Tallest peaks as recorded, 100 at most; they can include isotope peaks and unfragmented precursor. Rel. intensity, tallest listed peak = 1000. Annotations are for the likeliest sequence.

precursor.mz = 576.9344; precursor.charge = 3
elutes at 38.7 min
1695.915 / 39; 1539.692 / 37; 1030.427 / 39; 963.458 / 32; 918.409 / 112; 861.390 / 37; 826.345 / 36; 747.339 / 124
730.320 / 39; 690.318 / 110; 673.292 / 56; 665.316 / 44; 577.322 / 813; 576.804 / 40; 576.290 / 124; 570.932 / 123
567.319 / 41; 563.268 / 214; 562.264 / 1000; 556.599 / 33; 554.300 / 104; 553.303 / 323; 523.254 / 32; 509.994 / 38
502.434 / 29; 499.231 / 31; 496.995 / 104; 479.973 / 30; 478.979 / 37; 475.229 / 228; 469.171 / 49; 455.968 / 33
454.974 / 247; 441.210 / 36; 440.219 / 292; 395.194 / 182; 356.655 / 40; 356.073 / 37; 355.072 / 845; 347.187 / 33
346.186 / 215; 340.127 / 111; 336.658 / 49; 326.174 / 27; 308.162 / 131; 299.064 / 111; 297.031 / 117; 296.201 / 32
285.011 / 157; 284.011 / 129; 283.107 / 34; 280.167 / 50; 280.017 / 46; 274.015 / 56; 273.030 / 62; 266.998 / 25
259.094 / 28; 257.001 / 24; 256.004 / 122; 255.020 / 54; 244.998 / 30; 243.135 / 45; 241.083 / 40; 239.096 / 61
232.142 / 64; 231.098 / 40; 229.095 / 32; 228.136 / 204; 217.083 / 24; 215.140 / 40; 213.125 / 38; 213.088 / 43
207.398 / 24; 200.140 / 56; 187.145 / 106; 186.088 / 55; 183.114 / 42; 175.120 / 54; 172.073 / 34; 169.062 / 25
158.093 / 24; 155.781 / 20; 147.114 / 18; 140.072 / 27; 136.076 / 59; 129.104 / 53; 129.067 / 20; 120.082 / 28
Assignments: 158.093 y_1-NH3+, 172.073 GN internal, 175.120 y_1+, 186.088 GQ internal, 187.145 TL-CO internal, 200.140 LN-CO internal, 213.088 b_2+, 215.140 TL internal, 217.083 SE internal, 228.136 LN internal, 229.095 GNG internal, 231.098 EE-CO internal, 232.142 y_2+, 241.083 EE-H2O internal, 243.135 LE internal, 259.094 EE internal, 308.162 b_3-H2O+, 326.174 b_3+, 336.658 y_6-H2O++, 346.186 y_3+, 347.187 y_3+ iso1, 440.219 b_4+, 475.229 y_4+, 553.303 b_5+, 562.264 y_5+, 563.268 y_5+ iso1, 570.932 precursor-H2O+++, 665.316 b_6-NH3+, 673.292 y_6-NH3+, 690.318 y_6+, 730.320 y_7-NH3+, 747.339 y_7+, 861.390 y_8+, 918.409 y_9+, 1030.427 y_10-NH3+
Proposed sequence: (-17.03)-QTLNLEEGNGQSENGR
Confidence: 0.99
Molecular formula: C68H109N23O30; Monoisotopic mass: 1727.7711 Da; Species: Homo sapiens; Order not fixed by the main ion series: Q1-T2

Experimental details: The sample was obtained from Homo sapiens. The sample was digested using trypsin. Fragmented by HCD.